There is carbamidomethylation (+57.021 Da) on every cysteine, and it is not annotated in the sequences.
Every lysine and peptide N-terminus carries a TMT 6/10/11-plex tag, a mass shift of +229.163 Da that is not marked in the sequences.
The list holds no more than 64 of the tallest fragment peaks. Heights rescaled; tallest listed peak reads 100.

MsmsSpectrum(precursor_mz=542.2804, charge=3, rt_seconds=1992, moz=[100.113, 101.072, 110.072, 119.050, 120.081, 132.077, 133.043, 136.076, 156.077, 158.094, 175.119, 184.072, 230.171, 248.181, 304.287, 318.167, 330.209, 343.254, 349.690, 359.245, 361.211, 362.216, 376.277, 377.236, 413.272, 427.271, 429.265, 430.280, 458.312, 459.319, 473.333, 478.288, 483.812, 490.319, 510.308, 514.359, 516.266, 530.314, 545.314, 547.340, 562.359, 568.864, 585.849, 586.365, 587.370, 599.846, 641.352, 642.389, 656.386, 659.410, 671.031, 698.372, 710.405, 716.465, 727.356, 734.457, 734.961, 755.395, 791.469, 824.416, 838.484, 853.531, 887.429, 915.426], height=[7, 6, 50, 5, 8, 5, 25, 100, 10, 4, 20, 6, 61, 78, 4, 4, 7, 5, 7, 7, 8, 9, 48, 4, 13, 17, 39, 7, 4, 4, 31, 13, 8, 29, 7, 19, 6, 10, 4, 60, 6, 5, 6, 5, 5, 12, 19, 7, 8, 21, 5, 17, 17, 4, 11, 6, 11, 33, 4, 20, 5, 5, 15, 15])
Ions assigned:
mz,ion
120.081,immonium F
133.043,immonium C(cam)
136.076,immonium Y
230.171,intact tag
376.277,y1
377.236,b1
478.288,b2
490.319,y2
530.314,y3-NH3
547.340,y3
641.352,b3
698.372,b4
710.405,y4
755.395,b5
887.429,a6
915.426,b6
Shortlist:
1. FTYGGCYGNK (very high)
Matched intensity: 46%
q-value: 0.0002
Species: Rattus norvegicus
Precursor neutral mass: 1623.819 Da
Order not shown by the fragments: none

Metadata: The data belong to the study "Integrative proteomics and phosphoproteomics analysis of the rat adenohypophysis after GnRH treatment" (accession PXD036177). Sample from Rattus norvegicus. The sample: material: adenohypophysis; multiplexed conditions: negative control and GnRH (gonadorelin) treated. The peptides come from proteins digested with trypsin. Instrument: Q Exactive HF (fragmentation by HCD).